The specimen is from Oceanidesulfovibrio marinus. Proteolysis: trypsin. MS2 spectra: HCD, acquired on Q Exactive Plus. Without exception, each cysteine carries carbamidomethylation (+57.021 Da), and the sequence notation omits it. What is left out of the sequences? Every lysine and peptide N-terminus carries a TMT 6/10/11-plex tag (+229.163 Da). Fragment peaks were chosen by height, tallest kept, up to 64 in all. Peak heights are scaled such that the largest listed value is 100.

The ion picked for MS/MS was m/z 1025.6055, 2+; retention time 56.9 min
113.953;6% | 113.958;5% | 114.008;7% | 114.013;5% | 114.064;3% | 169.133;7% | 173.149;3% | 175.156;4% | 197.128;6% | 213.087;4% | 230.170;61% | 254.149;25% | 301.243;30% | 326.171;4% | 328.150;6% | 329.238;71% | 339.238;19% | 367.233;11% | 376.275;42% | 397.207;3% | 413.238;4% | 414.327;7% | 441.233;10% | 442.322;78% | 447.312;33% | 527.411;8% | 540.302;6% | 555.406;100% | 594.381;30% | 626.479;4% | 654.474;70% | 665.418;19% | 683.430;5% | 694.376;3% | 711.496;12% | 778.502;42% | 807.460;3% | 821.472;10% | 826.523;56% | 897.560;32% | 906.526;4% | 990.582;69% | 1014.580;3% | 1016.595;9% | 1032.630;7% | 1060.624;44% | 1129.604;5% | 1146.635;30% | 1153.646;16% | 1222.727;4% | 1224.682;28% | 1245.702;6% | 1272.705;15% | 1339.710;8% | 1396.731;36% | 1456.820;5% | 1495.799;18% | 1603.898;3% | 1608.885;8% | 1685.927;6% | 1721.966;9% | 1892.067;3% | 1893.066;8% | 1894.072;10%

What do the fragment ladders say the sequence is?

From precursor m/z 1025.6055 and charge 2+, the neutral mass comes to 2049.196 Da.

y series from the C-terminal end, starting value H2O + H+ (19.018):
y1 376.275: +357.257 = K(+229.16)
y2 447.312: +71.037 = A
y3 594.381: +147.069 = F
y4 665.418: +71.037 = A
y5 778.502: +113.084 = L/I
y7 990.582: +212.080 = a gap, perhaps D + P
y8 1153.646: +163.064 = Y
y9 1224.682: +71.036 = A
y10 1339.710: +115.028 = D
y11 1396.731: +57.021 = G
y12 1495.799: +99.068 = V
y13 1608.885: +113.086 = L/I
y14 1721.966: +113.081 = L/I
Going from the last y ion to the whole peptide (MH+): 328.24 = V with the terminal +229.16

b ladder, read from the N-terminal end, beginning with a proton (1.007):
b1 329.238: +328.231 = V with the terminal +229.16
b2 442.322: +113.084 = L/I
b3 555.406: +113.084 = L/I
b4 654.474: +99.068 = V
b5 711.496: +57.022 = G
b6 826.523: +115.027 = D
b7 897.560: +71.037 = A
b8 1060.624: +163.064 = Y
b10 1272.705: +212.081 = a gap, perhaps D + P
b12 1456.820: +184.115 = a gap, perhaps A + L/I
b13 1603.898: +147.078 = F
Gap between the last b ion and the whole peptide (MH+, less water): 428.30 = a gap, perhaps A + K(+229.16)

The steps fix VLLVGDAY<gap 212.081>LAFAK, where a mass stands for residues that they leave open. Leu and Ile weigh the same, so both are written L.

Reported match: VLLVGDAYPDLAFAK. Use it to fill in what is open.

212.081 Da is PD, whose residues add up to 212.080.
Peptide mass: 2049.192 Da (calculated).

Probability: 0.99
Fragment matches: 213.087 [int PD], 230.170 [intact tag], 301.243 [a1], 326.171 [int PDL], 329.238 [b1], 376.275 [y1], 397.207 [int PDLA], 414.327 [a2], 442.322 [b2], 447.312 [y2], 527.411 [a3], 555.406 [b3], 594.381 [y3], 626.479 [a4], 654.474 [b4], 665.418 [y4], 711.496 [b5], 778.502 [y5], 826.523 [b6], 897.560 [b7], 990.582 [y7], 1016.595 [precursor-H2O²⁺], 1032.630 [a8], 1060.624 [b8], 1153.646 [y8], 1224.682 [y9], 1272.705 [b10], 1339.710 [y10], 1396.731 [y11], 1456.820 [b12], 1495.799 [y12], 1603.898 [b13], 1608.885 [y13], 1721.966 [y14]